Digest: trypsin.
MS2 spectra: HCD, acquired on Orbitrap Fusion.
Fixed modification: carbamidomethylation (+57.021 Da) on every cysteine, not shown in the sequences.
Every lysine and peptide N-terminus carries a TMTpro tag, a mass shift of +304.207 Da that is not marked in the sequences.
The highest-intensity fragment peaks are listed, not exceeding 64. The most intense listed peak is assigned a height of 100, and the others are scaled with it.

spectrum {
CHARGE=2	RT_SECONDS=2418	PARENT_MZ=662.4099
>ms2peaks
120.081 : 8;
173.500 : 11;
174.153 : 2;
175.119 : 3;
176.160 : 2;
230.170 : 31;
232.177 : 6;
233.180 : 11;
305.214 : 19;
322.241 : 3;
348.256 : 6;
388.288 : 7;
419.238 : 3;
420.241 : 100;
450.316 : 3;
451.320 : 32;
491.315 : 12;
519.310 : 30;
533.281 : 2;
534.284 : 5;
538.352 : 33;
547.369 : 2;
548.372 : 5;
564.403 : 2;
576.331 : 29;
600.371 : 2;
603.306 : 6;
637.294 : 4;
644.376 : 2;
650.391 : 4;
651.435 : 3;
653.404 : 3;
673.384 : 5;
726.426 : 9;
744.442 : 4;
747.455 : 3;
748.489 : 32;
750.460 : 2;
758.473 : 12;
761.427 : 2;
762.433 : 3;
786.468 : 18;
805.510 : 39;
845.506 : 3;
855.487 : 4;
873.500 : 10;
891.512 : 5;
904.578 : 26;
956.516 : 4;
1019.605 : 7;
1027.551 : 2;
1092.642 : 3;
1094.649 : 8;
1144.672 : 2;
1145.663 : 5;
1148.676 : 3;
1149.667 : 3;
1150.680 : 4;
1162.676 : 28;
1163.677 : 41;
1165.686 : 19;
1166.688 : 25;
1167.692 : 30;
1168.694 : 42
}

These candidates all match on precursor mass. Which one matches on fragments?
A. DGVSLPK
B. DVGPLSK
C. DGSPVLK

B, that is, DVGPLSK. Matched ions (b and y): 7 for A, 12 for B and 5 for C.

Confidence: secure
Peak identities: 451.320 y1; 538.352 y2; 651.435 y3; 748.489 y4; 805.510 y5; 904.578 y6; 420.241 b1; 519.310 b2; 576.331 b3; 673.384 b4; 786.468 b5; 873.500 b6; 855.487 b6-H2O; 491.315 a2; 758.473 a5; 845.506 a6; 653.404 prec-H2O 2+; 305.214 intact tag